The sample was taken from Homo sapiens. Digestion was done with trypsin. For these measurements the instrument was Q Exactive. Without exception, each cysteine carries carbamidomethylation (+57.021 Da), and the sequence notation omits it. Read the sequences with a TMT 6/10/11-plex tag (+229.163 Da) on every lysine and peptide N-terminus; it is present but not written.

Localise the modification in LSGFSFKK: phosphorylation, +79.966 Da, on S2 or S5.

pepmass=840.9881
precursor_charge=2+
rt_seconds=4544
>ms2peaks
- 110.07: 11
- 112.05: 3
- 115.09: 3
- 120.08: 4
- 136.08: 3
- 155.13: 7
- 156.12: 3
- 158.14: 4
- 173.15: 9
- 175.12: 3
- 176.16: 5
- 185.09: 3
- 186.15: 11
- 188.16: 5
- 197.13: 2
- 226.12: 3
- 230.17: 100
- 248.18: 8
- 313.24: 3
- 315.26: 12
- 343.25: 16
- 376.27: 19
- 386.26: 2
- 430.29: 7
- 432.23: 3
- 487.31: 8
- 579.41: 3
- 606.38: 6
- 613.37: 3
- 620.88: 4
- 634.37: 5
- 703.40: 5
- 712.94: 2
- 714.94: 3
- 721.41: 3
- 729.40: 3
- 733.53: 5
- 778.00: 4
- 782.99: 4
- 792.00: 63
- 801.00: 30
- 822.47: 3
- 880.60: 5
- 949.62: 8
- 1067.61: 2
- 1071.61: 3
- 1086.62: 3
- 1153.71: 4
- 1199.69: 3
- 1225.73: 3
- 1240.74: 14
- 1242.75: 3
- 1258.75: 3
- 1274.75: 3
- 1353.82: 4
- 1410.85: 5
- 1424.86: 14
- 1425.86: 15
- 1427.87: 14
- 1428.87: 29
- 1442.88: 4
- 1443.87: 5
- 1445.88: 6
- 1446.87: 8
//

The site turns out to be S5: LSGFS[Phospho]FKK. Checked against b2 at 430.29, b3 at 487.31 and b4 at 634.37: S5 fits, no fit for S2.

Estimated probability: 0.99
Annotated peaks:
| m/z | ion |
|---|---|
| 120.08 | imm(F) |
| 230.17 | cleaved tag |
| 315.26 | a1 |
| 343.25 | b1 |
| 376.27 | y1 |
| 430.29 | b2 |
| 487.31 | b3 |
| 606.38 | a4 |
| 620.88 | y7-H3PO4(2+) |
| 634.37 | b4 |
| 703.40 | b5-H3PO4 |
| 733.53 | y2 |
| 792.00 | prec-H3PO4(2+) |
| 880.60 | y3 |
| 949.62 | y4-H3PO4 |
| 1153.71 | y6-H3PO4 |
| 1240.74 | y7-H3PO4 |